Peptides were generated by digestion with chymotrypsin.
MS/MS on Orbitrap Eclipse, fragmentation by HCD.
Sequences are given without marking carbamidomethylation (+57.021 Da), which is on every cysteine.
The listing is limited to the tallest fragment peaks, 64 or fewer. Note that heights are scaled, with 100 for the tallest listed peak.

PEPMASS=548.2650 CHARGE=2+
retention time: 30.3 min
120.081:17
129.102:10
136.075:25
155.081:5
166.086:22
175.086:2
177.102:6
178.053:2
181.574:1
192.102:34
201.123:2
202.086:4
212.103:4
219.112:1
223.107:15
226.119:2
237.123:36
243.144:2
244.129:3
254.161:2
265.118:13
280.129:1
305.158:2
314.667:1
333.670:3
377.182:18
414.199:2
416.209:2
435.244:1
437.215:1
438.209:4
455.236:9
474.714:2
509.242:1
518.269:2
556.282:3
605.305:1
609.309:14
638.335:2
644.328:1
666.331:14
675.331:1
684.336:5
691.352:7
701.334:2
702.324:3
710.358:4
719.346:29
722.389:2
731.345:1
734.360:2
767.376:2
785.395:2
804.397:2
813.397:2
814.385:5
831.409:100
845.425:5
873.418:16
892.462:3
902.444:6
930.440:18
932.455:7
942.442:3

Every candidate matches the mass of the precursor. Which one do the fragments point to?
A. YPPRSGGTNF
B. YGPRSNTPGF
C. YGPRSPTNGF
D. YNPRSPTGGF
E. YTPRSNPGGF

E, peptide YTPRSNPGGF.

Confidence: confident, 99%
Peak labels: y8 (831.409); a2 (237.123); b6 (719.346); Imm-Y (136.075); y1 (166.086); y4 (377.182); b9 (930.440); Imm-F (120.081); b8 (873.418); y2 (223.107); internal PRSNPG (609.309); b2 (265.118); internal PRSN (455.236); y9 (932.455); a6 (691.352); a9 (902.444); a8 (845.425); internal PG (155.081); y8-NH3 (814.385); internal NP (212.103); b6-NH3 (702.324); y8(2+) (416.209); y7 (734.360); b6-H2O (701.334); internal PR (254.161); b4 (518.269); y8-H2O (813.397); b8(2+) (437.215); y3 (280.129); b5 (605.305)